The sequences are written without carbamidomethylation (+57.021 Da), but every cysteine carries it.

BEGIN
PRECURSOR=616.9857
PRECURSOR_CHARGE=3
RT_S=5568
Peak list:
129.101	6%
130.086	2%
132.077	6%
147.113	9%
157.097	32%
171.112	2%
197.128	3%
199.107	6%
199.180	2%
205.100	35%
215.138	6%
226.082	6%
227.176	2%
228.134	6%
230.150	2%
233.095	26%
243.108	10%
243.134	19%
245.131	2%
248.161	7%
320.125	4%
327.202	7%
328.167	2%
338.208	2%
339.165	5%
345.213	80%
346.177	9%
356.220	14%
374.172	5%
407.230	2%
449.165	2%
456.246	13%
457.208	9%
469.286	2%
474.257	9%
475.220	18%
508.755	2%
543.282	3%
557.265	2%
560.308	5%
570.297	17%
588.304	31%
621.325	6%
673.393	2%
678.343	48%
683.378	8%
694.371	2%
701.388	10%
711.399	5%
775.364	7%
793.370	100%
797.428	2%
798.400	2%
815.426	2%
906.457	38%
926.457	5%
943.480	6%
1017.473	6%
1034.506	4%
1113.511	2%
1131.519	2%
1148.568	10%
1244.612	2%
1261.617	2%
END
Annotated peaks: 147.113 y1, 248.161 y2, 345.213 y3, 474.257 y4, 621.325 y5, 678.343 y6, 793.370 y7, 906.457 y8, 1034.506 y9, 1148.568 y10, 233.095 b2, 346.177 b3, 475.220 b4, 588.304 b5, 701.388 b6, 815.426 b7, 943.480 b8, 129.101 y1-18, 130.086 y1-17, 230.150 y2-18, 327.202 y3-18, 456.246 y4-18, 775.364 y7-18, 1017.473 y9-17, 508.755 y9-18^2, 1131.519 y10-17, 1244.612 y11-17, 328.167 b3-18, 457.208 b4-18, 570.297 b5-18, 683.378 b6-18, 797.428 b7-18, 798.400 b7-17, 926.457 b8-17, 205.100 a2, 560.308 a5, 673.393 a6, 171.112 int PT-28, 199.107 int PT, 199.180 int LL-28, 215.138 int LE-28, 227.176 int LL, 228.134 int LN, 243.108 int NQ, 243.134 int LE, 245.131 int ML, 320.125 int DGF, 338.208 int LEL-18, 356.220 int LEL, 374.172 int MLE, 449.165 int DGFE
Matches: {"TMLELLNQLDGFEPTK": "99%"}
Modifications: none
Formula: C82H133N19O27S
Precursor mass error: +0.7 ppm
Share of listed intensity explained: 90%
Source protein: 26S proteasome regulatory subunit 8 homolog (SMACR_04125, A0A8S8ZHT0)
Protein positions: 255-270
Organism: Sordaria macrospora
Observed mass: 1847.935 Da

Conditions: Sample origin: Sordaria macrospora. Conditions of this sample: strain: R19027 (wild type); genotype: wild type; genome: PRJNA391581; material: mycelium; time: 7 days; medium: BMM liquid medium; method: trypsin digestion, pH 8. Enzyme used for proteolysis: trypsin.